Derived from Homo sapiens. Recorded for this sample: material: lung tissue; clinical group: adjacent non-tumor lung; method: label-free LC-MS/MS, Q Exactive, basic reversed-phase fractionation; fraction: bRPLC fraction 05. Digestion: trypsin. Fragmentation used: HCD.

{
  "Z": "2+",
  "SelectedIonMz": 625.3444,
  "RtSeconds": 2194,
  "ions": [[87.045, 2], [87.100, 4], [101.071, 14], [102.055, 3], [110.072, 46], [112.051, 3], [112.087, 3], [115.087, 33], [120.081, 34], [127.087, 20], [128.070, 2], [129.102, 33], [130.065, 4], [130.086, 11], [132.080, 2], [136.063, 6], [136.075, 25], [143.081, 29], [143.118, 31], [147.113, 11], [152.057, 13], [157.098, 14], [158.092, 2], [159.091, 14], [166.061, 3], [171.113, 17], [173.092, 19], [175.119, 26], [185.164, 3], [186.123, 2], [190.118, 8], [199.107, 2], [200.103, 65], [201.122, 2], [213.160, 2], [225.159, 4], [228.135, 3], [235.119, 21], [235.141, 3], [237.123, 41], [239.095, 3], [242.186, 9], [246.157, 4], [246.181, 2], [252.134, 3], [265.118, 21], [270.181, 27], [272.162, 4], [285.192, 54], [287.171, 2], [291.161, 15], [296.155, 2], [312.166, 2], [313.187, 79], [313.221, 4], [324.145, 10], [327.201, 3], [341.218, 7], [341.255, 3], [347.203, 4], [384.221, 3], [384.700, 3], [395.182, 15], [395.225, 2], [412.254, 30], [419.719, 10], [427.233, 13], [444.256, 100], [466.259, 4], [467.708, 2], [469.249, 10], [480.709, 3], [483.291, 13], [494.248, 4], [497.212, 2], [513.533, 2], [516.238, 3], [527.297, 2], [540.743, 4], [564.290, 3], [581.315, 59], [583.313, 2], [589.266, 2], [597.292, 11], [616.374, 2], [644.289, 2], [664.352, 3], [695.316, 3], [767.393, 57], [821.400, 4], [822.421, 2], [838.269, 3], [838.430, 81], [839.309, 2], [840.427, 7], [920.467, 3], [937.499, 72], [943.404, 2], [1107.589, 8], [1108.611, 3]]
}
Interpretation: (+43.01)-VGIVAWHPTAR
Estimated probability: 99%
Modified residues: carbamylation on the N-terminus; Elemental formula: C57H88N18O14; Share of listed intensity explained: 71%; Bond coverage: 10 of 10; Neutral mass: 1248.674 Da; Order taken from the database: none
Interpreted peaks:
444.256,y4
838.430,y7
313.187,b3
937.499,y8
200.103,b2
581.315,y5
767.393,y6
285.192,a3
110.072,imm(H)
115.087,a1
143.118,internal GI-CO
412.254,b4
143.081,b1
270.181,internal GIV
175.119,y1
235.119,internal HP
173.092,internal TA
171.113,internal GI
291.161,y5^2+
395.182,internal AWH
159.091,imm(W)
427.233,y4-NH3
483.291,b5
469.249,y8^2+
419.719,y7^2+
324.145,internal WH
341.218,internal GIVA
821.400,y7-NH3
494.248,internal VAWH
347.203,y3
246.157,y2
185.164,internal IV-CO
920.467,y8-NH3
564.290,y5-NH3
112.087,imm(R-NH3)
199.107,internal PT
213.160,internal IV
158.092,y1-NH3